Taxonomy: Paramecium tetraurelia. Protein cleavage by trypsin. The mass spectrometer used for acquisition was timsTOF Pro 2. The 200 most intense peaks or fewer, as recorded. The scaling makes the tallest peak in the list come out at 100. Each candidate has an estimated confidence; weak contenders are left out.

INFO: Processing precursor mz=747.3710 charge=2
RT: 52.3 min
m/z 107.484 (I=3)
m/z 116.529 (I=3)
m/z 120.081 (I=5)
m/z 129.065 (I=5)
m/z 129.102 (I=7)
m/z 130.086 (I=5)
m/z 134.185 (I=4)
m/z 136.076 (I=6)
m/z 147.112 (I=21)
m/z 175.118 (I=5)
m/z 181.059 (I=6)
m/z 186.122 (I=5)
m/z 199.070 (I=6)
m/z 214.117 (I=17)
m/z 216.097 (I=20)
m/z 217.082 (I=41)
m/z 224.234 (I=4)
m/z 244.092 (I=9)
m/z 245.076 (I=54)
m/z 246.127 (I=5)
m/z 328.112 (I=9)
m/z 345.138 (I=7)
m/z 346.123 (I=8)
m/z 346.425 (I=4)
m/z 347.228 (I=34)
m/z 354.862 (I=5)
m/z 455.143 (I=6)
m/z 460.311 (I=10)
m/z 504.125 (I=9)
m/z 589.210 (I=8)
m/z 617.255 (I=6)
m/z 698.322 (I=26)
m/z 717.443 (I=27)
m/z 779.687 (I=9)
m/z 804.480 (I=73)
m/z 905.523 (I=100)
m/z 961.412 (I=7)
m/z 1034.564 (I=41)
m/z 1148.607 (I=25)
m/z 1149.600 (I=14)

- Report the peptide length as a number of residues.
  14 amino acid residues.

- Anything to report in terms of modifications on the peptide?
  No modifications to list.

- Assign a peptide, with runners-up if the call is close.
  DETNETSGSLLSIK (prob. 0.99)

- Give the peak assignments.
  y1 = 147.112 | y3 = 347.228 | y4 = 460.311 | y7 = 717.443 | y8 = 804.480 | y9 = 905.523 | y10 = 1034.564 | y11 = 1148.607 | b2 = 245.076 | b3 = 346.123 | b5 = 589.210 | y1-18 = 129.102 | y1-17 = 130.086 | b3-18 = 328.112 | a2 = 217.082 | TN internal = 216.097 | NE internal = 244.092 | ETN internal = 345.138

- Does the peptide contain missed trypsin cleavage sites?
  The peptide contains none.